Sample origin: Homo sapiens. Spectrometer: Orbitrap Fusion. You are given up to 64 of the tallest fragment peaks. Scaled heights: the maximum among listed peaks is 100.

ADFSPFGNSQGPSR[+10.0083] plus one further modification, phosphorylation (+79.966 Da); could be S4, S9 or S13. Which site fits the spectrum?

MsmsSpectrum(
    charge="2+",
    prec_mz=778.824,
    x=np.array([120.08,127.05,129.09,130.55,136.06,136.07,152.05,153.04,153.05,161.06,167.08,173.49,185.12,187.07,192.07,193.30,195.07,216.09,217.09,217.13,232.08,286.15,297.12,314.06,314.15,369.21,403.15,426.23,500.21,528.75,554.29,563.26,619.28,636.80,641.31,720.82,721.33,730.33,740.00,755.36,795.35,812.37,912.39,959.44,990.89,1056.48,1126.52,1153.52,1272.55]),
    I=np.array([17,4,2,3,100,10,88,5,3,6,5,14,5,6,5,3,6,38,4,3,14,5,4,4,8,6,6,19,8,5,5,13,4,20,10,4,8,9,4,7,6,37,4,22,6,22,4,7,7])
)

site: S4 | peptide: ADFS[+79.9663]PFGNSQGPSR[+10.0083]. y8 at 812.37, y9 at 959.44 and y10 at 1056.48: consistent with S4, not with S9. The ions y8 at 812.37, y9 at 959.44 and y10 at 1056.48 fit S4 and not S13.

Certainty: secure, 99%
Annotated peaks: y1 = 185.12, y3 = 369.21, y4 = 426.23, y5 = 554.29, y6 = 641.31, y7 = 755.36, y8 = 812.37, y9 = 959.44, y10 = 1056.48, y10++ = 528.75, b2 = 187.07, y8-NH3 = 795.35, y11-H3PO4++ = 563.26, y12-H3PO4++ = 636.80, b4-H3PO4 = 403.15, b5-H3PO4 = 500.21, immonium F = 120.08